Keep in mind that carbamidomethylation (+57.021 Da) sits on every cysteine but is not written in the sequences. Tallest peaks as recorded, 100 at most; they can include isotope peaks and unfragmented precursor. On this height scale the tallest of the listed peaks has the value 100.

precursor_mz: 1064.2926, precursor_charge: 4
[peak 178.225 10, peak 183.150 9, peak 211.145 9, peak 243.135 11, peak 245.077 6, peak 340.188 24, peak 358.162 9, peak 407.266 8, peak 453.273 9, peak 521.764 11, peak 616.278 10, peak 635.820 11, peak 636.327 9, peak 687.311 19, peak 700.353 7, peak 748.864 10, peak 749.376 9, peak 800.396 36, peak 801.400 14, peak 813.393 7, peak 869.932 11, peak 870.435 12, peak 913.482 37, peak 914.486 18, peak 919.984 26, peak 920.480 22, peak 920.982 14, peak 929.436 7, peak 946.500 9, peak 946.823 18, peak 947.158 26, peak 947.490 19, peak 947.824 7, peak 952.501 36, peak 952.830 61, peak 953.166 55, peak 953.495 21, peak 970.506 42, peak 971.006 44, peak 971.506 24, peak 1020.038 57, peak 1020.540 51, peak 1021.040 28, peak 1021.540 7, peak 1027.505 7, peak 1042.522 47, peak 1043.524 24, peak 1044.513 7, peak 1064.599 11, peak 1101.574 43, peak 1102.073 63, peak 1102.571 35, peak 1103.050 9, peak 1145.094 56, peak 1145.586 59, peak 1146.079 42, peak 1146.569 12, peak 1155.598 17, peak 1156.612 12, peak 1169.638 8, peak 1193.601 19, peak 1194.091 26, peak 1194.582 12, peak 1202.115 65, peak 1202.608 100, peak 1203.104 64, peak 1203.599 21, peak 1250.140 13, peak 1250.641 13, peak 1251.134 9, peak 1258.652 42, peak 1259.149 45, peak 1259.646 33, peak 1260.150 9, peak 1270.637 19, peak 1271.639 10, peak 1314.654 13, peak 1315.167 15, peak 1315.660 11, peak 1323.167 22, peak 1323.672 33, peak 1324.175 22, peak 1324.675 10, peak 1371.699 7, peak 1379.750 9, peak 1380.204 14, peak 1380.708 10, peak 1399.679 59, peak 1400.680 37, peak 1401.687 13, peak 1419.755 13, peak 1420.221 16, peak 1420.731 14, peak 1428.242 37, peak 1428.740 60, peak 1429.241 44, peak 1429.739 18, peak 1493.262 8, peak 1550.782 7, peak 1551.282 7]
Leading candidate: YSHDIALLELDEPLELNSYVTPICIADRDYTNIFLK 99%
Formula: C193H297N45O61S; Intensity explained: 82%
Assignments: PL-28 internal at 183.150 | PL internal at 211.145 | LE internal at 243.135 | DE internal at 245.077 | EPL internal at 340.188 | ELD internal at 358.162 | y3 at 407.266 | PLEL internal at 453.273 | b9(2+) at 521.764 | b5 at 616.278 | b11(2+) at 635.820 | b11(2+) M+1 at 636.327 | b6 at 687.311 | b12(2+) at 700.353 | b13(2+) at 748.864 | b7 at 800.396 | b7 M+1 at 801.400 | b15(2+) at 869.932 | b15(2+) M+1 at 870.435 | b8 at 913.482 | b8 M+1 at 914.486 | y15(2+) at 919.984 | y15(2+) M+1 at 920.480 | y15(2+) M+2 at 920.982 | y24(3+) at 952.501 | y24(3+) M+1 at 952.830 | y24(3+) M+2 at 953.166 | y24(3+) M+3 at 953.495 | y16(2+) at 970.506 | y16(2+) M+1 at 971.006 | y16(2+) M+2 at 971.506 | y17(2+) at 1020.038 | y17(2+) M+1 at 1020.540 | y17(2+) M+2 at 1021.040 | y17(2+) M+3 at 1021.540 | b9 at 1042.522 | b9 M+1 at 1043.524 | y18(2+) at 1101.574 | y18(2+) M+1 at 1102.073 | y18(2+) M+2 at 1102.571 | y19(2+) at 1145.094 | b10 at 1155.598 | y9 at 1169.638 | y20-17(2+) at 1193.601 | y20(2+) at 1202.115 | y20(2+) M+1 at 1202.608 | y20(2+) M+2 at 1203.104 | y20(2+) M+3 at 1203.599 | y21-17(2+) at 1250.140 | y21-17(2+) M+1 at 1250.641 | y21-17(2+) M+2 at 1251.134 | y21(2+) at 1258.652 | y21(2+) M+1 at 1259.149 | y21(2+) M+2 at 1259.646 | y21(2+) M+3 at 1260.150 | b11 at 1270.637 | b11 M+1 at 1271.639 | y22-17(2+) at 1314.654 | y22-17(2+) M+1 at 1315.167 | y22-17(2+) M+2 at 1315.660 | y22(2+) at 1323.167 | y22(2+) M+1 at 1323.672 | y22(2+) M+2 at 1324.175 | y22(2+) M+3 at 1324.675 | b12 at 1399.679 | b12 M+1 at 1400.680 | b12 M+2 at 1401.687 | y24(2+) at 1428.242 | y24(2+) M+1 at 1428.740 | y24(2+) M+2 at 1429.241 | y24(2+) M+3 at 1429.739

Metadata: Enzyme used for proteolysis: trypsin. Fragmentation: HCD; instrument: Orbitrap Fusion Lumos.